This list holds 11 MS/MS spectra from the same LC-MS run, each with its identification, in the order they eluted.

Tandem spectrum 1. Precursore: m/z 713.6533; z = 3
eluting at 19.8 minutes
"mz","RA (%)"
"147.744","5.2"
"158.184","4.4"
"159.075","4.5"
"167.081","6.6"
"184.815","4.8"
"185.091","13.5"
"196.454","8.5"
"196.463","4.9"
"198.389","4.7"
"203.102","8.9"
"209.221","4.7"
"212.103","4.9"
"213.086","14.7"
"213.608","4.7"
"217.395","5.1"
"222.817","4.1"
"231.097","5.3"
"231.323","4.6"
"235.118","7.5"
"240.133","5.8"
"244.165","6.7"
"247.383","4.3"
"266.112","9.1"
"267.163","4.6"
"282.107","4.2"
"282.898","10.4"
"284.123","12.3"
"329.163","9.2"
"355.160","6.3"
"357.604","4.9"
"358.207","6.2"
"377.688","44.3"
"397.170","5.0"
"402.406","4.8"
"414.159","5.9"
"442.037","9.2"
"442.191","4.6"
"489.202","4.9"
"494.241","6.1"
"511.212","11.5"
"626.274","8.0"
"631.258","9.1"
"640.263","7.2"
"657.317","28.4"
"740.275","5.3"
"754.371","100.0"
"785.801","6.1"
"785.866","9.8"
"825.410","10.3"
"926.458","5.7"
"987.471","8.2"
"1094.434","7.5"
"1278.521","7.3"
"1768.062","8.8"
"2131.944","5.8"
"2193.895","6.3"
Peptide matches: {"ETAASPHSSEDTTAPPSDNPK": 0.90}
Elemental formula: C87H135N25O38
Source protein: Large ribosomal subunit protein bL9m (mrpl9, A0A671W1T4)
Observed mass: 2137.938 Da
Peak labels: y7 = 754.371, y7++ = 377.688, y6 = 657.317, b2-H2O = 213.086, internal SP = 185.091, b3-H2O = 284.123, internal PPSDN = 511.212, y8 = 825.410, y6++ = 329.163, a2 = 203.102, b11-H2O = 1094.434, internal PH = 235.118, y2 = 244.165, internal SP-H2O = 167.081, b4-H2O = 355.160, y3 = 358.207, internal PSDN = 414.159, y9 = 926.458, b2 = 231.097, internal PPSD = 397.170, internal NP = 212.103, b5-H2O = 442.191, internal AS = 159.075

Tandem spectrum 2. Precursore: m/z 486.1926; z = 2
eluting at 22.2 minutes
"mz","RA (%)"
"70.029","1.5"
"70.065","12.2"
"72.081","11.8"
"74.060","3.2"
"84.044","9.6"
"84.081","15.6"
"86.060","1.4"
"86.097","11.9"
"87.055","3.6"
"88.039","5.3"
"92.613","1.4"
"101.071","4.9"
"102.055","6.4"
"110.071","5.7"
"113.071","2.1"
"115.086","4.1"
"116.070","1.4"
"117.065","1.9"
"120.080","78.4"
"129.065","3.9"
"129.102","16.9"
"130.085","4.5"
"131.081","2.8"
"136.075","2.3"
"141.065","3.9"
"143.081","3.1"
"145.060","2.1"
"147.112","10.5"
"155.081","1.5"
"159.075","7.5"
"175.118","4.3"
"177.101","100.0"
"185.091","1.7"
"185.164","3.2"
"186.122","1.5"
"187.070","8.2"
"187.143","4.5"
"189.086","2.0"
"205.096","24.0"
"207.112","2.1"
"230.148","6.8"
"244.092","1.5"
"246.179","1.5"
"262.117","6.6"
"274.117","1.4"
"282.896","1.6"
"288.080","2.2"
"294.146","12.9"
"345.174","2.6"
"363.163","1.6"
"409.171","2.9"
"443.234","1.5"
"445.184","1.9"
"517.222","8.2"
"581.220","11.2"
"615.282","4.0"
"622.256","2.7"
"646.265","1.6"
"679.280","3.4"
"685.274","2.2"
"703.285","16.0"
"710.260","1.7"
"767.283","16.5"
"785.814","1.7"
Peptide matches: {"GFGEGDDM[+15.9949]K": 0.99}
Elemental formula: C39H58N10O17S
Source protein: Plastin-3 (PLS3, A0A671X3I5)
Observed mass: 970.371 Da
Peak labels: a2 = 177.101, Imm-F = 120.080, b2 = 205.096, y1-H2O = 129.102, y7 = 767.283, y7-CH4SO = 703.285, Imm-K-NH3 = 84.081, y2 = 294.146, y5 = 581.220, y1 = 147.112, Imm-E-H2O = 84.044, y5-CH4SO = 517.222, internal GE = 187.070, internal GE-CO = 159.075, y2-CH4SO = 230.148, b3 = 262.117, Imm-E = 102.055, Imm-D = 88.039, y1-NH3 = 130.085, y3 = 409.171, y3-CH4SO = 345.174, internal GDD = 288.080, y6 = 710.260, y6-CH4SO = 646.265, internal GEG = 244.092

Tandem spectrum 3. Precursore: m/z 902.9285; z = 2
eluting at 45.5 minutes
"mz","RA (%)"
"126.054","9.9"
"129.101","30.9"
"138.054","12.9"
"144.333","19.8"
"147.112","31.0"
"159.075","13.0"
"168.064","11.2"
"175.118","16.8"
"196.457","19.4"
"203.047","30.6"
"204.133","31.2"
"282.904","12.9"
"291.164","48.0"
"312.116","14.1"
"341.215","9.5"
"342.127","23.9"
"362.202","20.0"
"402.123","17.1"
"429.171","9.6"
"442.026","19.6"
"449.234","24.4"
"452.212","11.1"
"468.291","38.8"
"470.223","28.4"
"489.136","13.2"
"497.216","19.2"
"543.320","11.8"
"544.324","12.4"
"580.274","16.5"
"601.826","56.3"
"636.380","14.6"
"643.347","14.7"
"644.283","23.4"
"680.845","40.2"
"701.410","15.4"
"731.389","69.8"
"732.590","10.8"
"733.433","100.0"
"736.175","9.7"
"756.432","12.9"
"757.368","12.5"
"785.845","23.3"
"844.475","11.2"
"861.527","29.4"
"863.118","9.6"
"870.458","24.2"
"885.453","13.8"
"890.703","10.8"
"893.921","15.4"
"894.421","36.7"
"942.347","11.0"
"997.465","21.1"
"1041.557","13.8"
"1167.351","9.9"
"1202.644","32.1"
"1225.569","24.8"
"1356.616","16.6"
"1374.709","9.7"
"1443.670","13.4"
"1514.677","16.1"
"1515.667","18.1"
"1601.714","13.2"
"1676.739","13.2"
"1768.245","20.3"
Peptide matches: {"GGSAGDLRGPEVEMSASGK": 0.90}
Elemental formula: C72H121N23O29S
Source protein: AHNAK nucleoprotein (AHNAK, A0A671VWS5)
Observed mass: 1803.842 Da
Peak labels: y3 = 291.164, y13++ = 680.845, y2 = 204.133, y1 = 147.112, y1-H2O = 129.101, b13 = 1225.569, y5 = 449.234, b11 = 997.465, y4 = 362.202, b14 = 1356.616, y6 = 580.274, b16 = 1514.677, precursor-H2O++ = 893.921, b17 = 1601.714

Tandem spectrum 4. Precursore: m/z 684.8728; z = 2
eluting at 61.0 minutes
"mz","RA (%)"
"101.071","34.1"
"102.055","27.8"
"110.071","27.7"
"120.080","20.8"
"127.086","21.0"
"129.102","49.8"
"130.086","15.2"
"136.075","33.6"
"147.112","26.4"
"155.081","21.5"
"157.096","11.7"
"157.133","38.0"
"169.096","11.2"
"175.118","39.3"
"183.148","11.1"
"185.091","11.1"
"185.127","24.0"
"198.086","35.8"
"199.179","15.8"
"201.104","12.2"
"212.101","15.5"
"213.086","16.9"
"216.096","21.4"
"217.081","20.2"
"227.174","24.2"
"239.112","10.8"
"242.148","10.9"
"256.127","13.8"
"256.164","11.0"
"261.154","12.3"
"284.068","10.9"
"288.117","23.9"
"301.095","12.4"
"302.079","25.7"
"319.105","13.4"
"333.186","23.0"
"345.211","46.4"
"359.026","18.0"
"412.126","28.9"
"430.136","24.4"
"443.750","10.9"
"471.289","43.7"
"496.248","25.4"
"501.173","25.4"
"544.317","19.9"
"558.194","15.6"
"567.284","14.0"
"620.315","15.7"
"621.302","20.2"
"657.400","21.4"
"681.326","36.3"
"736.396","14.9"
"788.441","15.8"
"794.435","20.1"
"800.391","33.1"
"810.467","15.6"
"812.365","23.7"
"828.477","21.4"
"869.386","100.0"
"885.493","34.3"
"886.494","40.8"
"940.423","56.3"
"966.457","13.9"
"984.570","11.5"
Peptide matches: {"GPTEGVGVVEVPTK": 0.90}
Elemental formula: C60H101N15O21
Source protein: Transcriptional repressor CTCF (CTCF, A0A671XMZ4)
Observed mass: 1367.731 Da
Peak labels: y1-H2O = 129.102, y3 = 345.211, Imm-E = 102.055, y1 = 147.112, b2 = 155.081, y8 = 828.477, a2 = 127.086, y8-H2O = 810.467, y1-NH3 = 130.086, b3 = 256.127, y10 = 984.570
Likely interfering peptide: KGTDDEEETASPMLQIQR [z=3] - y1 = 175.118, y4 = 544.317, y5 = 657.400, y6 = 788.441, y7 = 885.493

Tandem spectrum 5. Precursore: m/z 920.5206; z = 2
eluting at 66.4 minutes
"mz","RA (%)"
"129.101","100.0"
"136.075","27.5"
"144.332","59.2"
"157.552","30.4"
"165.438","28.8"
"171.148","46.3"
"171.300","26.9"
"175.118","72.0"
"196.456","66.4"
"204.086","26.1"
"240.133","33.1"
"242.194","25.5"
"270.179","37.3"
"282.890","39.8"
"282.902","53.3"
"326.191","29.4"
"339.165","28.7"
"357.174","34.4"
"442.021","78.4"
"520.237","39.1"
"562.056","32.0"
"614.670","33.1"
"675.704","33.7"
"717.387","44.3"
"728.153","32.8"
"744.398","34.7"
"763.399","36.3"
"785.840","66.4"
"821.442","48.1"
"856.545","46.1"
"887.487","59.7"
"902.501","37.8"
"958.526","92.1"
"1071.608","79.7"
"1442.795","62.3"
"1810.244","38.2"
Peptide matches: {"VVAQSGNIIAGIANEQKK": 0.90}
Elemental formula: C79H138N24O26
Source protein: GMP synthase [glutamine-hydrolyzing] (GMPS, A0A671YCN0)
Observed mass: 1839.027 Da
Peak labels: y1-H2O = 129.101, y9 = 958.526, y10 = 1071.608, y14 = 1442.795, y8 = 887.487, y16++ = 821.442, a2 = 171.148, y6 = 717.387, b3 = 270.179

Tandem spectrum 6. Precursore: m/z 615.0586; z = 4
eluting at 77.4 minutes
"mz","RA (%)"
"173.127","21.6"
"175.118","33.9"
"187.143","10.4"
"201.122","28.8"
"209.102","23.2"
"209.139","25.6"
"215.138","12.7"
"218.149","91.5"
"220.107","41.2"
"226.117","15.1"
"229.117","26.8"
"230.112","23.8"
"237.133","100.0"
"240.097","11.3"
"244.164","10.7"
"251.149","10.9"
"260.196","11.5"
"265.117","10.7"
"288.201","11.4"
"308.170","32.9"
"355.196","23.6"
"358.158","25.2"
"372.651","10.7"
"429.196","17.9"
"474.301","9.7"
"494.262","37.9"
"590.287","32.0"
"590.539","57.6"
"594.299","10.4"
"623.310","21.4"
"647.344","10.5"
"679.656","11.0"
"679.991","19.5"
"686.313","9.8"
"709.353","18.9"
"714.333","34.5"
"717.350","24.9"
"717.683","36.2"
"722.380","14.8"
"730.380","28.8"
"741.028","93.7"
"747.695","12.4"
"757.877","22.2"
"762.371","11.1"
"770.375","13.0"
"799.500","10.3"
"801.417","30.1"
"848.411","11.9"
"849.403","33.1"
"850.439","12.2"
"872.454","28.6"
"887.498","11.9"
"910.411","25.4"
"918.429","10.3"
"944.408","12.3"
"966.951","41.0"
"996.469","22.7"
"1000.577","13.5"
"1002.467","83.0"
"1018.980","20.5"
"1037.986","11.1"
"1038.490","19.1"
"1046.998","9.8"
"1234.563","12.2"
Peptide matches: {"VHAISESNRFEAEIRQEQDAK": 0.90}
Elemental formula: C103H165N33O37
Source protein: EF-hand domain family, member D2 (EFHD2, A0A671TVG7)
Observed mass: 2456.205 Da
Peak labels: b2 = 237.133, y19+++ = 741.028, y2 = 218.149, y20++++ 13C = 590.539, y16-NH3++ = 966.951, y8++ = 494.262, y18+++ 13C = 717.683, b3 = 308.170, y20++++ = 590.287, y2-NH3 = 201.122, a2 = 209.139, y18+++ = 717.350, b16+++ = 623.310, y17++ = 1018.980, y17+++ 13C = 679.991, y17+++ = 679.656, y10++ = 594.299

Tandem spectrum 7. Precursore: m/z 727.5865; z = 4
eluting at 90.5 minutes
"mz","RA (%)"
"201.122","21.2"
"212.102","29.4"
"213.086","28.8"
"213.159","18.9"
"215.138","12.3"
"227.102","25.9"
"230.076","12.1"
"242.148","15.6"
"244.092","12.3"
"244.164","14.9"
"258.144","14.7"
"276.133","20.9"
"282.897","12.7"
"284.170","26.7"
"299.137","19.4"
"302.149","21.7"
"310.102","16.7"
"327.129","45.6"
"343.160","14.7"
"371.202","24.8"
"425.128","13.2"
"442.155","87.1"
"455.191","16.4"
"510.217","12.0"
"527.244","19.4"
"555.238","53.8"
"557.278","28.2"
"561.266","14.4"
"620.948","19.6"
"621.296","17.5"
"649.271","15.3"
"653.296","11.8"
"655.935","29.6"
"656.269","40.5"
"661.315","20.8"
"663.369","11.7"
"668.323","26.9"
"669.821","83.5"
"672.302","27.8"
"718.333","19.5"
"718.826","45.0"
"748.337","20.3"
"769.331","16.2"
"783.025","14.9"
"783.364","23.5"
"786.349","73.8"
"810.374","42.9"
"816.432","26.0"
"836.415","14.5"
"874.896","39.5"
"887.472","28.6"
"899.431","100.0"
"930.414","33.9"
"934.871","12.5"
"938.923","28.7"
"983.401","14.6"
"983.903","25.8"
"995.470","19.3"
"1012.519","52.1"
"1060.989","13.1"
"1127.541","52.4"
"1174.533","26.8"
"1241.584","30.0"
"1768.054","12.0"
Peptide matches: {"FQADVPEMLQEGEADDRDQSKLEEK": 0.90}
Elemental formula: C121H191N33O48S
Source protein: Metastasis associated 1 family, member 3 (MTA3, A0A671YVG9)
Observed mass: 2906.317 Da
Peak labels: y14++ = 810.374, y15++ = 874.896, y16-NH3++ = 930.414, y16++ = 938.923, y20+++ 13C = 783.364, b2 = 276.133, y17++ = 995.470, y20+++ = 783.025, y2-H2O = 258.144, b5 = 561.266, y18++ = 1060.989

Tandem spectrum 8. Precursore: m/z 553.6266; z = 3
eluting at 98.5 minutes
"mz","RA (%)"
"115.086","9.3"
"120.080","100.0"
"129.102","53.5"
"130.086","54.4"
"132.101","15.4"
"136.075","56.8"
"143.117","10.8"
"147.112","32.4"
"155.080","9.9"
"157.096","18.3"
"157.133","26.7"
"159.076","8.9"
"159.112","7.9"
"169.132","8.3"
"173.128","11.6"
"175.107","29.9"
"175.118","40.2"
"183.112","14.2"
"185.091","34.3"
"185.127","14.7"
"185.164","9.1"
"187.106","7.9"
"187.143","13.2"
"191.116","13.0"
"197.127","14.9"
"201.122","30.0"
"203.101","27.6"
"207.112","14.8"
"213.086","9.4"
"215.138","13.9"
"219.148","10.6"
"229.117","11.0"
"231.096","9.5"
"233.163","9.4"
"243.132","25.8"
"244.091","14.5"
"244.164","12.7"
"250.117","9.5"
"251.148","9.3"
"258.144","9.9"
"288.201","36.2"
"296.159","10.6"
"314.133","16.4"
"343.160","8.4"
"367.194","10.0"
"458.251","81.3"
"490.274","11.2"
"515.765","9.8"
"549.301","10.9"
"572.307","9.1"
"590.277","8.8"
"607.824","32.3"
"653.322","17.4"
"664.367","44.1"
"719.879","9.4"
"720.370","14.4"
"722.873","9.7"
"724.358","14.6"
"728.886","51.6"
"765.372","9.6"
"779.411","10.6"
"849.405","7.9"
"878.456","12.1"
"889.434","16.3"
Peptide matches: {"TTELAIDIRDNELR": 0.99}
Elemental formula: C69H119N21O26
Source protein: Scinderin like a (scinla, A0A671V506)
Observed mass: 1657.858 Da
Peak labels: y7++ = 458.251, y12++ = 728.886, y11++ = 664.367, y1 = 175.118, y2 = 288.201, b2-H2O = 185.091, y10++ = 607.824, a2 = 175.107, b2 = 203.101, b3-H2O = 314.133, y12-NH3++ = 720.370, y13++ = 779.411, y8++ = 515.765, y12-H2O++ = 719.879, y9++ = 572.307

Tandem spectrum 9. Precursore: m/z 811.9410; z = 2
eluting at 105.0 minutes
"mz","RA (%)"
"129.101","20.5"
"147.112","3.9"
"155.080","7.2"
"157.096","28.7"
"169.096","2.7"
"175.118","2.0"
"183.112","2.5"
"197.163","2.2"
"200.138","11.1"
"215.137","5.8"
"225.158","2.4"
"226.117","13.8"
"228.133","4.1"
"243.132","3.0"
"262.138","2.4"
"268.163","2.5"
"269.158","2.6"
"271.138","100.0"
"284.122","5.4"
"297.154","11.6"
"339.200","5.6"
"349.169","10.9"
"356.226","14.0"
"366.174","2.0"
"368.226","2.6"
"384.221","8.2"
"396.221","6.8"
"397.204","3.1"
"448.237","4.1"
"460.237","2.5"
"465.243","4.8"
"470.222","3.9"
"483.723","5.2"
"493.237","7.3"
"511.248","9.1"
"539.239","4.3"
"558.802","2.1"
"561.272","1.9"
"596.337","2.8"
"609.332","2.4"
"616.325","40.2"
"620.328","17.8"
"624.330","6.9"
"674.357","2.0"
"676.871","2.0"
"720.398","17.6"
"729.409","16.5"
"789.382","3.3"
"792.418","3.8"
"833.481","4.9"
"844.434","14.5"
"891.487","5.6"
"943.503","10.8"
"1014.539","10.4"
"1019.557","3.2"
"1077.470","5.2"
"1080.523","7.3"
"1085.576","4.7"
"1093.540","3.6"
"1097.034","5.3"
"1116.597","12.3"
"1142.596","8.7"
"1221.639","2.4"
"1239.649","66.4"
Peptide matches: {"GVNLPGAAVDLPAVSDK": 0.99}
Elemental formula: C71H119N19O24
Observed mass: 1621.867 Da
Peak labels: b3 = 271.138, y13 = 1239.649, y6 = 616.325, b2 = 157.096, a2 = 129.101, y13++ = 620.328, y7 = 729.409, y8 = 844.434, a4 = 356.226, internal PGA = 226.117, internal PGAA = 297.154, internal NL-CO = 200.138, y3 = 349.169, y9 = 943.503, y10 = 1014.539, internal PGAAVD = 511.248, y12 = 1142.596, b4 = 384.221, internal PG = 155.080, internal PGAAV = 396.221, internal LPGA = 339.200, y11 = 1085.576, y4 = 448.237, internal NL = 228.133, y1 = 147.112, internal PAVSD = 470.222, internal DLPA = 397.204, internal PA = 169.096, internal LPG = 268.163, y13-H2O = 1221.639, y2 = 262.138, b7 = 609.332, y14++ = 676.871

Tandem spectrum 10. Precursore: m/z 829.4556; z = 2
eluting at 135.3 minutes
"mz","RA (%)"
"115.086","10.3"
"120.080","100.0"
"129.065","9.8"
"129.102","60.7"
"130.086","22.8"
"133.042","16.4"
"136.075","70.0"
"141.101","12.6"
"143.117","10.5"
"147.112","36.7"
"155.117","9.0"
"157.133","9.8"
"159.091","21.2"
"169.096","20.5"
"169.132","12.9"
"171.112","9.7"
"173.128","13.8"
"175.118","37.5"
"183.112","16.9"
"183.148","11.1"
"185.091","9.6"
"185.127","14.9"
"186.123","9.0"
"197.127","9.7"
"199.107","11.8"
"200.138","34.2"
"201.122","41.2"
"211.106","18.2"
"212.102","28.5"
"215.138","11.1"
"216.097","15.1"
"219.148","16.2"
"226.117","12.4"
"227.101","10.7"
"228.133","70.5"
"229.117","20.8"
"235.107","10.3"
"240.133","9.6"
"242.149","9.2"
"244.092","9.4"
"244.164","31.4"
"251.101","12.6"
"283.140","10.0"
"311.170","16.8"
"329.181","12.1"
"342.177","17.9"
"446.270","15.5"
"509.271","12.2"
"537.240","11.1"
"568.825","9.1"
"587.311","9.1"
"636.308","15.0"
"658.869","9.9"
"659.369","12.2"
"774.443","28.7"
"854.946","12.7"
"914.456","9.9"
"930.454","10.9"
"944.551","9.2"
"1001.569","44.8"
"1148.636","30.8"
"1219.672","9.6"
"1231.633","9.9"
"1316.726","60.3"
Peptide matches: {"NLNPAFGGLGASLTGLR": 0.99}
Elemental formula: C73H120N22O22
Source protein: Ubiquitin carboxyl-terminal hydrolase 8 (USP8, A0A671Y1Z4)
Observed mass: 1656.897 Da
Peak labels: Imm-F = 120.080, b2 = 228.133, y14 = 1316.726, y11 = 1001.569, y1 = 175.118, a2 = 200.138, y12 = 1148.636, y8 = 774.443, b2-NH3 = 211.106, b3 = 342.177, y4 = 446.270, internal GAS = 216.097, y14++ 13C = 659.369, internal LGAS = 329.181, internal NPA = 283.140, y14++ = 658.869, y13 = 1219.672, internal LGA = 242.149, y10 = 944.551

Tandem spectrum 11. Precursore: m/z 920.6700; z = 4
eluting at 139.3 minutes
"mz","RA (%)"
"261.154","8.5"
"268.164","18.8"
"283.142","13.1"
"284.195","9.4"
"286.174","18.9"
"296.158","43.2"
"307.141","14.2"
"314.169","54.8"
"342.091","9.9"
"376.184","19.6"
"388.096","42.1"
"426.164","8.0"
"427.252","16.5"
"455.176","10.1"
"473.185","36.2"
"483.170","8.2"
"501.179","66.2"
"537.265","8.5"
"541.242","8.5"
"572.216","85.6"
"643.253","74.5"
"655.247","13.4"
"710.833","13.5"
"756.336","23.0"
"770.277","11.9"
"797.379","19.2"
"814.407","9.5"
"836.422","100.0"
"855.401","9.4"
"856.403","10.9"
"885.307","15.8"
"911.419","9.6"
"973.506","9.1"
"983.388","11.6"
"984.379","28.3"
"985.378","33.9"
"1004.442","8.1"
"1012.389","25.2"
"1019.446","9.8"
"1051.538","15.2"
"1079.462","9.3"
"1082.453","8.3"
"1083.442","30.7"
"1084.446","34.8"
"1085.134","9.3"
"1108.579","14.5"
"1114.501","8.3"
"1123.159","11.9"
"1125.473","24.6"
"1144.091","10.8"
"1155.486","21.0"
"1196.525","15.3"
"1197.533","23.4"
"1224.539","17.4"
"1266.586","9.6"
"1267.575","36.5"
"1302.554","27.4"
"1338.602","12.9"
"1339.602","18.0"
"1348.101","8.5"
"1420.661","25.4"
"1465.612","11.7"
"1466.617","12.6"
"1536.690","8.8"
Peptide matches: {"[+42.0106]-ASILEDDLSC[+57.0215]PVC[+57.0215]HDVYKDPVVLSC[+57.0215]SHSFC[+57.0215]K": 0.90}
Elemental formula: C157H243N41O53S4
Source protein: Uncharacterized protein (A0A671UJD5)
Observed mass: 3678.651 Da
Peak labels: b3 = 314.169, b3-H2O = 296.158, y21++ = 1267.575, internal LEDD = 473.185, y12 = 1420.661, y8 = 1012.389, y9 = 1125.473, a3 = 286.174, y10 = 1224.539, b4 = 427.252, y2 = 307.141, y12++ = 710.833, y27+++ = 1085.134, y4 = 541.242

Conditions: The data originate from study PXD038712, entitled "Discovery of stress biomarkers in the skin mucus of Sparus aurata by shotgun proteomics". The sample was taken from Sparus aurata. Experimental condition: material: skin mucus; treatment: hypoxia. Digestion was done with trypsin. Run on Q Exactive.